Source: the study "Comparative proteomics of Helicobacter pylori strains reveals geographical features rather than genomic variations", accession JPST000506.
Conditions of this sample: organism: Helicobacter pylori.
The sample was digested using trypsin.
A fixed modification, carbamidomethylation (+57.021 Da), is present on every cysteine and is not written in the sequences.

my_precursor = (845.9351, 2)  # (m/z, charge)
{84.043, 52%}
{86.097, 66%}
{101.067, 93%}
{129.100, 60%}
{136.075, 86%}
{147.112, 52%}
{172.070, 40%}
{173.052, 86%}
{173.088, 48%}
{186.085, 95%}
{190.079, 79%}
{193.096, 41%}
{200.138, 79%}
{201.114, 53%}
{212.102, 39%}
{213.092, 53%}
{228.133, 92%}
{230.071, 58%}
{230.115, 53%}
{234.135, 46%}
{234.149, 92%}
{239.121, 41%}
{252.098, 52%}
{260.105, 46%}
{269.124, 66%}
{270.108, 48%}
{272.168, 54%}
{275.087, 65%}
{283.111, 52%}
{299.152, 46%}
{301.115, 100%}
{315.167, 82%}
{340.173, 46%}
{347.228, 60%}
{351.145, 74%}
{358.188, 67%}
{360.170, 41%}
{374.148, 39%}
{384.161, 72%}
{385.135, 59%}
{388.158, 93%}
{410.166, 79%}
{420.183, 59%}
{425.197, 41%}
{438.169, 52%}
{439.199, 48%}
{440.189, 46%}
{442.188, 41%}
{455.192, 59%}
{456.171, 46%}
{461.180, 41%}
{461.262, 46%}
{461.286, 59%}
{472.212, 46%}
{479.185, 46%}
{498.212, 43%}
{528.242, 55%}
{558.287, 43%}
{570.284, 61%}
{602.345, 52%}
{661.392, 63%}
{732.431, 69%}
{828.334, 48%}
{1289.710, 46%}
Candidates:
* DGQTAVCNLASINLSK, 0.99
Backbone bonds with an ion: 9 of 15; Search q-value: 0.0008; Source protein: Ribonucleoside-diphosphate reductase subunit alpha (nrdA, P55982); Residues: 491-506; Organism: Helicobacter pylori; Precursor neutral mass: 1689.856 Da; Residues the ladder does not order: D1-G2, A5-L9, S11-I12
Peaks accounted for:
- 301.12: b3
- 234.15: y2
- 173.05: b2
- 315.17: internal SIN
- 384.16: b4-H2O
- 732.43: y7
- 86.10: L/I immonium
- 661.39: y6
- 129.10: y1-H2O
- 347.23: y3
- 385.14: b4-NH3
- 455.19: b5-H2O
- 84.04: Q-NH3 immonium
- 147.11: y1
- 283.11: b3-H2O
- 828.33: b8-H2O
- 456.17: b5-NH3
- 461.26: y4
- 1289.71: y12
- 374.15: internal VCN